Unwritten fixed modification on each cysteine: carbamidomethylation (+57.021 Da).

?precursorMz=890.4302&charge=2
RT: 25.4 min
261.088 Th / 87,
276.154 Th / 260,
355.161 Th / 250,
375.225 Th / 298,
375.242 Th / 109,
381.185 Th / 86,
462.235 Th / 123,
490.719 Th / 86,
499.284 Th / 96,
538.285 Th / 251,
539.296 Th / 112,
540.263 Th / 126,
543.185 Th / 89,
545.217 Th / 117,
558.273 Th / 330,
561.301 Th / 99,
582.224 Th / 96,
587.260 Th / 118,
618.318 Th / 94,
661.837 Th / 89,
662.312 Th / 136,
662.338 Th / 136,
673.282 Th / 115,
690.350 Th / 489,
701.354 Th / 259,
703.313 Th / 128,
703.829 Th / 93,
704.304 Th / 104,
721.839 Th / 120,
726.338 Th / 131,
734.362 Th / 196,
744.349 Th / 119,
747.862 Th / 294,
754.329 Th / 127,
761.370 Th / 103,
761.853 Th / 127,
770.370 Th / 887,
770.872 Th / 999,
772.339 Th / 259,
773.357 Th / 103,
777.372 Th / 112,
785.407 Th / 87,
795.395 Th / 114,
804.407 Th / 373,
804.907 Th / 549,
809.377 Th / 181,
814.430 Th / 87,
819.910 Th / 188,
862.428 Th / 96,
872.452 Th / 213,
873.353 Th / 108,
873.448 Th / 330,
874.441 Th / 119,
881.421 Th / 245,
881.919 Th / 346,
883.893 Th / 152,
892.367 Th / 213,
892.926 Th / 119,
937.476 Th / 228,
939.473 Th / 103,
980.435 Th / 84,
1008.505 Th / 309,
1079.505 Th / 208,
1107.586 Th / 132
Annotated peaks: 276.154 [y2], 375.225 [y3], 538.285 [y4], 701.354 [y5], 937.476 [y7], 1008.505 [y8], 1107.586 [y9], 618.318 [y10(2+)], 661.837 [y11(2+)], 690.350 [y12(2+)], 747.862 [y13(2+)], 804.407 [y14(2+)], 545.217 [b6], 673.282 [b7], 772.339 [b8], 980.435 [b10], 490.719 [b10(2+)], 1079.505 [b11], 540.263 [b11(2+)], 703.313 [b13(2+)], 795.395 [y14-H2O(2+)], 754.329 [b8-H2O], 744.349 [b14-NH3(2+)], 881.421 [parent-H2O(2+)], 881.919 [parent-NH3(2+)], 662.338 [y11(2+)+i], 804.907 [y14(2+)+i]
Ranked matches:
- GDIDGSQVAHVYYVEK (firm, 99%)
Monoisotopic mass: 1778.8475 Da
Cleavages seen: 13 of 15
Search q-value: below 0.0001
Precursor neutral mass: 1778.846 Da

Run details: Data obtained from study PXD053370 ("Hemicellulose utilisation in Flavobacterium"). The sample comes from Flavobacterium sp. F52. Experimental condition: strain: DSM2064 (UW101); material: whole cells; medium: minimal A medium with xyloglucan. Proteins were proteolysed with trypsin. MS/MS acquired on Orbitrap Fusion.